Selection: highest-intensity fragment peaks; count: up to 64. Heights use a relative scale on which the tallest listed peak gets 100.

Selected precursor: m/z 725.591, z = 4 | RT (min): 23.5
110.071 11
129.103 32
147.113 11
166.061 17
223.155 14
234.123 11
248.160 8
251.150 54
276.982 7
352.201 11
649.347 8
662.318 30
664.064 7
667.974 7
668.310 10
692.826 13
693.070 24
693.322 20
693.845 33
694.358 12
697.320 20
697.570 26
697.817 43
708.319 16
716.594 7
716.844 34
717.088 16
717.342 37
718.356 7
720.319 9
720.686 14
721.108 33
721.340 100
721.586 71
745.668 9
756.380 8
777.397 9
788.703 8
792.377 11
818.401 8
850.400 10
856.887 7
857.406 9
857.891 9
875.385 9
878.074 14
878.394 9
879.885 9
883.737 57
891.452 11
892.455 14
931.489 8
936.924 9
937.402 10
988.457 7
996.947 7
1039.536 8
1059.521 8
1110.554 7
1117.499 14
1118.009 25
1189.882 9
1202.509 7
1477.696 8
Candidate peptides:
1) IHTGEKPYTC[Carbamidomethyl]EEC[Carbamidomethyl]GKAFNQSSNLTK (confidence 90%)
Mods: carbamidomethylation on C10 and carbamidomethylation on C13
Theoretical neutral mass: 2898.3276 Da
Bond coverage: 12 of 24
Precursor neutral mass: 2898.335 Da
Residues the ladder does not order: G4-K6, P7-T9, E12-F17, S20-L23
Ions assigned:
110.071 → immonium H
129.103 → y1-H2O
147.113 → y1
223.155 → a2
248.160 → y2
251.150 → b2
352.201 → b3
649.347 → y6
697.320 → y24++++
697.570 → y24++++ isotope
697.817 → y24++++ 2nd isotope
708.319 → b18+++
721.340 → precursor-NH3++++
721.586 → precursor-NH3++++ isotope
777.397 → y7
792.377 → y14++
856.887 → y15++
883.737 → y23+++
891.452 → y8
936.924 → y16++
1117.499 → y19++
1118.009 → y19++ isotope

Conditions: Sample details: run type: standard. Fragmentation used: HCD. These are synthetic peptides, not a digest.